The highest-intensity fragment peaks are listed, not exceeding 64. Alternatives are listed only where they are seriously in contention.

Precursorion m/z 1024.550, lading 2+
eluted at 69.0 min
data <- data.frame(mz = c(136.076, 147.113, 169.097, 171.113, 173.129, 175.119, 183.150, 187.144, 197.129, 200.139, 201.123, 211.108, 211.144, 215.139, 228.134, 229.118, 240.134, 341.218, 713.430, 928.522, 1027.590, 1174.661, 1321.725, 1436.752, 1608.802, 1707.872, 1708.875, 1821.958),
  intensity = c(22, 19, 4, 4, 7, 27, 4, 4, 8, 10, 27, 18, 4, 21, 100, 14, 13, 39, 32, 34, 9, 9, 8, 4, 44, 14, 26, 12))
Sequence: VQIVGDDFFVTNPERLAK [about even, 50%]; alternatively VQLVGDDFFVTNPERLAK [about even, 50%]
The sequence fits with Ile and with Leu.
Observed mass: 2047.085 Da
Fragment assignments (top candidate): 147.113 is y1 | 200.139 is a2 | 201.123 is y2-NH3 | 211.108 is b2-NH3 | 228.134 is b2 | 341.218 is b3 | 713.430 is y6 | 928.522 is y8 | 1027.590 is y9 | 1174.661 is y10 | 1321.725 is y11 | 1436.752 is y12 | 1608.802 is y14 | 1707.872 is y15 | 1708.875 is y15 M+1

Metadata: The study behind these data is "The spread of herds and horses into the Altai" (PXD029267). Ancient human dental calculus from Bronze and Iron Age burials was analysed by shotgun proteomics to detect dietary (dairy) proteins and their animal sources over time. Samples span the Early Bronze Age to the Late Iron Age, and some individuals were extracted twice with different protocols. Conditions of this sample: organism: Homo sapiens; material: dental calculus (ancient). The protease used was trypsin. Spectra were acquired on Q Exactive HF.